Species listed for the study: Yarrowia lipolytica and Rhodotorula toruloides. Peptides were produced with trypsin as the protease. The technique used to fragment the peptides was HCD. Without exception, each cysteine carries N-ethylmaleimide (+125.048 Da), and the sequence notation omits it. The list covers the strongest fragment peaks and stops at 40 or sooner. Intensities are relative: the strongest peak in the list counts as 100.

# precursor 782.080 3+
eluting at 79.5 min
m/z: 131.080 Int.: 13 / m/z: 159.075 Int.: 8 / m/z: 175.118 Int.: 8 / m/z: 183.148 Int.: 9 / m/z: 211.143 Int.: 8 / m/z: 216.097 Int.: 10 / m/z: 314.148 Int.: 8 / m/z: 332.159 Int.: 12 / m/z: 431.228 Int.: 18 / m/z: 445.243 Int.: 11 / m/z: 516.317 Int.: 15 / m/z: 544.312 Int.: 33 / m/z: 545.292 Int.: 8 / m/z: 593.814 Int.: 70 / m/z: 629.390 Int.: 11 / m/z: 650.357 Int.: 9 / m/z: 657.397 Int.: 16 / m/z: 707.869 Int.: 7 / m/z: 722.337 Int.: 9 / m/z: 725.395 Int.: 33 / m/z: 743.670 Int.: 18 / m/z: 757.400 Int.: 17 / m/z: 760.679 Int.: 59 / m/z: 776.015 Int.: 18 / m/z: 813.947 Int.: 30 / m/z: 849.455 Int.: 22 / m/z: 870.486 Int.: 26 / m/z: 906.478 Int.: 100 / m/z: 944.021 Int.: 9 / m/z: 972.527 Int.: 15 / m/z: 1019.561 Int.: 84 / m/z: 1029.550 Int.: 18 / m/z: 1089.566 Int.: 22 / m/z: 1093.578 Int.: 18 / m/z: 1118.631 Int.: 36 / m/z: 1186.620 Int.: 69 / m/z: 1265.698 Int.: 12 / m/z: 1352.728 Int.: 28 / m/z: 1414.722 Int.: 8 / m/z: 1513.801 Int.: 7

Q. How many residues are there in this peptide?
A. It contains 22 residues.

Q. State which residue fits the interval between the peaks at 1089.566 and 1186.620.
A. Gap of 97.054 observed, consistent with residue mass 97.053 for proline (P).

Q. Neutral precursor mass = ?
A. With 1.00728 as the proton mass, (m/z − 1.00728) × 3 = 2343.218 Da.

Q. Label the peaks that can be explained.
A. 131.08: a2, 159.08: b2, 183.15: LP-CO internal, 211.14: LP internal, 216.10: b3, 314.15: AGAN internal, 545.29: y9²⁺, 593.81: y10²⁺, 650.36: y11²⁺, 707.87: y12²⁺, 757.40: y13²⁺, 813.95: y14²⁺, 870.49: y15²⁺, 944.02: y16²⁺, 972.53: y17²⁺, 1029.55: y18²⁺, 1089.57: y9, 1093.58: y20²⁺, 1186.62: y10, 1352.73: b14, 1414.72: y12, 1513.80: y13

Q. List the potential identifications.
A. SAGANGFIIVDLPPEEAVNFRK
ID confidence: high

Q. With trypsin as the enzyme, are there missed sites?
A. It contains 1, located after R21.

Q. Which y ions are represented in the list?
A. y9, y10, y11, y12, y13, y14, y15, y16, y17, y18 and y20.

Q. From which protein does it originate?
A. Tryptophan synthase (RHTO0S_01e17590g, A0A061ANE6, Rhodotorula toruloides), residues 121 to 142; it is shared, with other genes numbering 1.

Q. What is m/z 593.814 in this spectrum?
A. The annotation at m/z 593.814 is y10²⁺, which stands for the last 10 residues (PPEEAVNFRK), charge 2+.